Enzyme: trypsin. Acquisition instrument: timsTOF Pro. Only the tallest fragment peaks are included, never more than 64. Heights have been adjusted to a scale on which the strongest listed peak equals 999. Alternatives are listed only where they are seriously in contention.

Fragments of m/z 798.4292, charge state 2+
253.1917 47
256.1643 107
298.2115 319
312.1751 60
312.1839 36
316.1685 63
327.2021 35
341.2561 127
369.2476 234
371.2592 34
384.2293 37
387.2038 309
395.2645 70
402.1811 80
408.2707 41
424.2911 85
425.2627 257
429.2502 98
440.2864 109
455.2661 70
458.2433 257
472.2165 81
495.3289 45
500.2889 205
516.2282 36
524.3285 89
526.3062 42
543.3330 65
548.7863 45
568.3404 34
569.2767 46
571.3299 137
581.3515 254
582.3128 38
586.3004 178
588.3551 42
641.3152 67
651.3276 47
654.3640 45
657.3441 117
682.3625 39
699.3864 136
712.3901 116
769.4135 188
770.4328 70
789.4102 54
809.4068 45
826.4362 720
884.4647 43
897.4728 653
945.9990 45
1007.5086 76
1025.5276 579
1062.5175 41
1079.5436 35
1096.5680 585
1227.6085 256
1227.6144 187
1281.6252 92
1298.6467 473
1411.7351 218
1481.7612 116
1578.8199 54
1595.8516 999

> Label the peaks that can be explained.
312.1751 [y2 +HR], 425.2627 [y3 +L], 524.3285 [y4 +V], 581.3515 [y5 +G], 712.3901 [y6 +M], 769.4135 [y7 +G], 826.4362 [y8 +G], 897.4728 [y9 +A], 1025.5276 [y10 +Q], 1096.5680 [y11 +A], 548.7863 [y11(2+)], 1227.6085 [y12 +M], 1298.6467 [y13 +A], 1411.7351 [y14 +I], 298.2115 [b3 +LAI], 369.2476 [b4 +A], 500.2889 [b5 +M], 571.3299 [b6 +A], 699.3864 [b7 +Q], 770.4328 [b8 +A], 884.4647 [b10 +GG], 809.4068 [y8-NH3], 1079.5436 [y11-NH3], 1281.6252 [y13-NH3], 641.3152 [y13-NH3(2+)], 682.3625 [b7-NH3], 341.2561 [a4], 543.3330 [a6], 1595.8516 [precursor], 256.1643 [AIA internal], 316.1685 [IAM internal], 387.2038 [AIAM internal], 402.1811 [AMAQ internal]

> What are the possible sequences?
* LAIAMAQAGGMGVLHR [99%]

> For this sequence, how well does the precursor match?
Taking 798.4291 as the calculated m/z, the error equals +0.2 ppm.

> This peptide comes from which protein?
Inosine-5'-monophosphate dehydrogenase (guaB, A0A0H3C768), residues 55 to 70.

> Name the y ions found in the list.
y2, y3, y4, y5, y6, y7, y8, y9, y10, y11, y12, y13 and y14.

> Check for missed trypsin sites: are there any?
None.